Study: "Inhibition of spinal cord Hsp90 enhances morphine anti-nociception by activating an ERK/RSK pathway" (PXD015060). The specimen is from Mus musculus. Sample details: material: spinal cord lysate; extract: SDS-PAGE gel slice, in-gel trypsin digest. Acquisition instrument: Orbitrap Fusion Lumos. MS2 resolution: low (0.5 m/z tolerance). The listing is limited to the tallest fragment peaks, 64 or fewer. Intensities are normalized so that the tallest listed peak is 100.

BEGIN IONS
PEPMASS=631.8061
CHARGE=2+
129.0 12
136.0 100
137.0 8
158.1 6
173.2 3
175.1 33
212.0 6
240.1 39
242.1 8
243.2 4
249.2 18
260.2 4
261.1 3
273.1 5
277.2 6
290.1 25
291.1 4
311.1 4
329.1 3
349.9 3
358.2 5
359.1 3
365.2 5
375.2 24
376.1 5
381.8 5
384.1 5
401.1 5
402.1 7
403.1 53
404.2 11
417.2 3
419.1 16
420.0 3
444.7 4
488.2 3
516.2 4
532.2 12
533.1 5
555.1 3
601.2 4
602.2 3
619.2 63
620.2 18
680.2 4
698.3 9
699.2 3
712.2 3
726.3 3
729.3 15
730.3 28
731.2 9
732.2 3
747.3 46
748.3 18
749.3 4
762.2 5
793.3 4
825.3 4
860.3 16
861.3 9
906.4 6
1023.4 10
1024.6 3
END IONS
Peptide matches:
1) [-17.0265]-QQYLQSIEDR	99%
Chemical formula: C54H83N15O20
Bonds covered: 8 of 9
Residues whose order the peaks leave open: Q1-Q2
Explained peaks: 175.1 (y1 +R) | 290.1 (y2 +D) | 419.1 (y3 +E) | 532.2 (y4 +I) | 619.2 (y5 +S) | 747.3 (y6 +Q) | 860.3 (y7 +L) | 1023.4 (y8 +Y) | 240.1 (b2 +[-17.0265]-QQ) | 403.1 (b3 +Y) | 516.2 (b4 +L) | 158.1 (y1-NH3) | 273.1 (y2-NH3) | 401.1 (y3-H2O) | 402.1 (y3-NH3) | 601.2 (y5-H2O) | 729.3 (y6-H2O) | 730.3 (y6-NH3) | 212.0 (a2) | 375.2 (a3) | 488.2 (a4) | 136.0 (imm. Y) | 404.2 (b3 M+1) | 420.0 (y3 M+1) | 533.1 (y4 M+1) | 620.2 (y5 M+1) | 748.3 (y6 M+1) | 861.3 (y7 M+1) | 1024.6 (y8 M+1)